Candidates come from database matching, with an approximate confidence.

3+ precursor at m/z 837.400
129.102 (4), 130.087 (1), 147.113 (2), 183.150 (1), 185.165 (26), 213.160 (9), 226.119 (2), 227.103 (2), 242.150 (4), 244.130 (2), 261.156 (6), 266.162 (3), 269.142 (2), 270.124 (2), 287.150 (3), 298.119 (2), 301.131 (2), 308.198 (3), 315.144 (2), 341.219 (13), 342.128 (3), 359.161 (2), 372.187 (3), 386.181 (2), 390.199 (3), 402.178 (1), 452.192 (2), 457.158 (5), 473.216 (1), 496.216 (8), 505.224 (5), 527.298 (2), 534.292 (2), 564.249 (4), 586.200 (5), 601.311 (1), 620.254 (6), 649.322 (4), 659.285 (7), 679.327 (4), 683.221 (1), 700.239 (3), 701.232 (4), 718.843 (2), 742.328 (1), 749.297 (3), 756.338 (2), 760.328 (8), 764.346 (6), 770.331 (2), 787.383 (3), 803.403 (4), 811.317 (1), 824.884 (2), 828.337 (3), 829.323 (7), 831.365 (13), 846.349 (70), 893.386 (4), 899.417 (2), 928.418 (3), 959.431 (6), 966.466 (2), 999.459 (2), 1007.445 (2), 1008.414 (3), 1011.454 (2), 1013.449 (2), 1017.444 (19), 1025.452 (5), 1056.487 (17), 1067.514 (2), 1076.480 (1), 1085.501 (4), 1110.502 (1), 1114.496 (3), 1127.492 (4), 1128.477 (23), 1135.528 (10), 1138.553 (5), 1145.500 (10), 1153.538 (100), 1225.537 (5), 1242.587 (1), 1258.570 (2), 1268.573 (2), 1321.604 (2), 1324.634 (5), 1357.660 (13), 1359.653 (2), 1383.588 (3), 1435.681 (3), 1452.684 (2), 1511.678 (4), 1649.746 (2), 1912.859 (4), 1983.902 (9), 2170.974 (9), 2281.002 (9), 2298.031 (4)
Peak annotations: y1 +K at 147.113, y2 +N at 261.156, y3 +E at 390.199, y4 +D at 505.224, y5 +D at 620.254, y6 +E at 749.297, y7 +P at 846.349, y8 +L at 959.431, y9 +P at 1056.487, y10 +P at 1153.538, y11 +D at 1268.573, y12 +D at 1383.588, y13 +K at 1511.678, y14++ +H at 824.884, y16 +TY at 1912.859, y17 +A at 1983.902, y18++ +W at 1085.501, y19 +Q at 2298.031, b2 +VI at 213.160, b3 +Q at 341.219, b4 +W at 527.298, b11 at 1357.660, b11++ at 679.327, y1-H2O at 129.102, y1-NH3 at 130.087, y2-NH3 at 244.130, y3-H2O at 372.187, y7-H2O at 828.337, y7-NH3 at 829.323, y10-H2O at 1135.528, y18-H2O++ at 1076.480, y19-NH3 at 2281.002, a2 at 185.165, internal PE at 227.103, internal IQ at 242.150, internal HK at 266.162, internal QW-CO at 287.150, internal YH at 301.131, internal PPL at 308.198, internal QW at 315.144, internal PED at 342.128, internal QWA at 386.181, internal TYH at 402.178, internal PEDD at 457.158, internal ATYH at 473.216, internal HKDD at 496.216, internal PPLPE at 534.292, internal PEDDE at 586.200, internal PPLPED at 649.322, internal PEDDEN at 700.239
ID: VIQWATYHKDDPPLPEDDENK (99%)
Molecular formula: C112H164N28O38
Matched intensity: 67%
Backbone bonds with an ion: 18 of 20
Taxon: Spodoptera frugiperda
Measured neutral mass: 2509.178 Da
Stretches of unproven order: V1-I2, T6-Y7

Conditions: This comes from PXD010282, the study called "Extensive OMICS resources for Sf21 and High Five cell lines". Species in the dataset: Spodoptera frugiperda and Trichoplusia ni. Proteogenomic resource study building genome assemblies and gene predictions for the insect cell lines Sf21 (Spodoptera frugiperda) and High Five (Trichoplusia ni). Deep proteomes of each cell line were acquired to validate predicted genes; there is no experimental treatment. The sample: strain: High Five; material: cells; extract: tryptic peptides, high pH reversed-phase prefractionated; method: MaxQuant Andromeda peak list, HCD FTMS. Enzyme used for proteolysis: trypsin. Processing: isotope clusters collapsed and converted to charge 1; other peaks left as measured.